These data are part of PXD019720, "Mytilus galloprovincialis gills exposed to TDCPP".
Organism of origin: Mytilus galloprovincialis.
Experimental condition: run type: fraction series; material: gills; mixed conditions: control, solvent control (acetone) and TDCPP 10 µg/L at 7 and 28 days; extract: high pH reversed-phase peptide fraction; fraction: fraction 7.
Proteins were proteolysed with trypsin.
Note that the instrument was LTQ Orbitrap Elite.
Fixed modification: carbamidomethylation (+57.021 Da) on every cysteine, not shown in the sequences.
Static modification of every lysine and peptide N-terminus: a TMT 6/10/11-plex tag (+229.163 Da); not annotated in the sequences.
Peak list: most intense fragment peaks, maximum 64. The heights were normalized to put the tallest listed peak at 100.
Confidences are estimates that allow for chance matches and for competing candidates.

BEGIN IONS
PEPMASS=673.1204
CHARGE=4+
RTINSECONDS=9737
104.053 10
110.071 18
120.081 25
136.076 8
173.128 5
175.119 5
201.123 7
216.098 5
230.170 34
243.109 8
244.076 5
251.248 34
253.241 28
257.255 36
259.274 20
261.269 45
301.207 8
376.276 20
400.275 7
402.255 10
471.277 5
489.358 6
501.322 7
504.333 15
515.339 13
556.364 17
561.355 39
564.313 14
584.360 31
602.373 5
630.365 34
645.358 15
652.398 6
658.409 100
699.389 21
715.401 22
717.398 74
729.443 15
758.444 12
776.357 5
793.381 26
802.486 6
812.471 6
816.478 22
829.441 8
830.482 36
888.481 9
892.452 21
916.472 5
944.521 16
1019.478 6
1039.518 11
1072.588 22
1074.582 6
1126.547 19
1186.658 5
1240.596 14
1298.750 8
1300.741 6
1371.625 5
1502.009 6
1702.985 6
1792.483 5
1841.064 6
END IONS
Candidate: AVTESINQLINTCTVSAPGQK
ID confidence: 99%
PTMs: only the fixed ones
Formula: C109[13C]8H199N29[15N]2O38S
Precursor error: +0.1 ppm
Taxon: Mytilus galloprovincialis
Neutral mass: 2688.452 Da
Fragment matches: 658.409 (y4), 717.398 (b5), 561.355 (y3), 830.482 (b6), 230.170 (tag ion), 630.365 (b4), 816.478 (y6), 1072.588 (b8), 699.389 (b5-H2O), 376.276 (y1), 944.521 (b7), 729.443 (y5), 504.333 (y2), 243.109 (internal NQ), 1298.750 (b10), 301.207 (b1), 400.275 (b2), 501.322 (b3), 201.123 (internal VT), 802.486 (a6), 812.471 (b6-H2O), 602.373 (a4), 173.128 (internal VT-CO), 216.098 (internal NT)